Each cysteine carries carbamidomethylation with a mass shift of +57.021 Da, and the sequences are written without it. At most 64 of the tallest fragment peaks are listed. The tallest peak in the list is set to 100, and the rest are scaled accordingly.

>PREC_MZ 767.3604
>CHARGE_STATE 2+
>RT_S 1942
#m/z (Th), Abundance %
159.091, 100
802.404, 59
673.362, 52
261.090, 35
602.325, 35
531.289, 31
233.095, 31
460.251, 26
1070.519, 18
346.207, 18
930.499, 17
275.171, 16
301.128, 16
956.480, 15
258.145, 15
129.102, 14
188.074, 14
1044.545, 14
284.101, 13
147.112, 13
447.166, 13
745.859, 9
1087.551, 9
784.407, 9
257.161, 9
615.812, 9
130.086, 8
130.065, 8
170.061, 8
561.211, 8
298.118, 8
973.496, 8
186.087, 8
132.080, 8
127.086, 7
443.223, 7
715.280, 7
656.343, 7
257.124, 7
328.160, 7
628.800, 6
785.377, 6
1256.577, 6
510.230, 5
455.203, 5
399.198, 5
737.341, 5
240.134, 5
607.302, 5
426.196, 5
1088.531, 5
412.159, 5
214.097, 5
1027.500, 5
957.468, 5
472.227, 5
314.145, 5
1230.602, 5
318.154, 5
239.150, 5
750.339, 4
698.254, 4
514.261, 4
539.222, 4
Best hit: MEWNK[Carbamyl]EAAANAQK
Confidence: 90%
Modifications: carbamylation on K5; Chemical formula: C64H100N20O22S; Calculated mass: 1532.7042 Da; Backbone bonds with an ion: 11 of 12; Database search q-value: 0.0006; Protein match: Cysteine-rich secretory protein 3 (CRISP3, P54108); Location: 63-75
Fragment annotation:
y1+ 147.112
y2+ 275.171
y3+ 346.207
y4+ 460.251
y5+ 531.289
y6+ 602.325
y7+ 673.362
y8+ 802.404
y9+ 973.496
y10+ 1087.551
b2+ 261.090
b3+ 447.166
b4+ 561.211
y1-H2O+ 129.102
y1-NH3+ 130.086
y2-H2O+ 257.161
y2-NH3+ 258.145
y4-NH3+ 443.223
y5-NH3+ 514.261
y8-NH3+ 785.377
y9-NH3+ 956.480
y10-NH3+ 1070.519
y11-NH3++ 628.800
b5-NH3+ 715.280
a2+ 233.095
AN internal 186.087
AAN internal 257.124
WN internal 301.128
NAQ internal 314.145
AAAN internal 328.160
WNK[Carbamyl] internal 472.227
imm W 159.091

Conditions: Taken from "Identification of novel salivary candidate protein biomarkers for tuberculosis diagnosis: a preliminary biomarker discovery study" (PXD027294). Derived from Homo sapiens. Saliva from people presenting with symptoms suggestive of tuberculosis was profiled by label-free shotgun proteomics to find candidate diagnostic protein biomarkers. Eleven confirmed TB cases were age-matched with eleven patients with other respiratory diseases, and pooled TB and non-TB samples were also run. Sample conditions: material: saliva. Digestion enzyme: trypsin. Peptides were fragmented with HCD and the spectra were recorded on Q Exactive.